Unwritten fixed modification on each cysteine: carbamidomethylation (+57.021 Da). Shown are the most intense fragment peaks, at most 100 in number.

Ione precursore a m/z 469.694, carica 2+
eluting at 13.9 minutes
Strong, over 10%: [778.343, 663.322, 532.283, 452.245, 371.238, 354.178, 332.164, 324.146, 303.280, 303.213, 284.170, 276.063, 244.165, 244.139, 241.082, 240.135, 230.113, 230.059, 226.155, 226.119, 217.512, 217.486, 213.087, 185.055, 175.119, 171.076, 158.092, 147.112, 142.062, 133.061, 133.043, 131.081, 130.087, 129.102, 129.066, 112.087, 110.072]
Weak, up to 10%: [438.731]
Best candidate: CDMNDKR 0.99
Formula: C34H59N13O14S2
Calculated mass: 937.3746 Da
Explained intensity: 26%
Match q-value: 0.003
Protein: Ras-related protein Rab-8B (RAB8B, Q92930)
Precursor neutral mass: 937.373 Da
Fragment matches:
- 175.119: y1+
- 303.213: y2+
- 133.043: a1+
- 663.322: y5+
- 112.087: Imm-R-NH3
- 532.283: y4+
- 332.164: y5++
- 276.063: b2+
- 158.092: y1-NH3+
- 778.343: y6+

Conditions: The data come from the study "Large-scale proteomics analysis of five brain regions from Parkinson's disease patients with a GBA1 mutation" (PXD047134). The origin of the sample is Homo sapiens. Conditions of this sample: material: brain tissue; clinical group: idiopathic Parkinson's disease. The digest was prepared with trypsin. The fragmentation method was HCD, and the measurements were made on Q Exactive HF.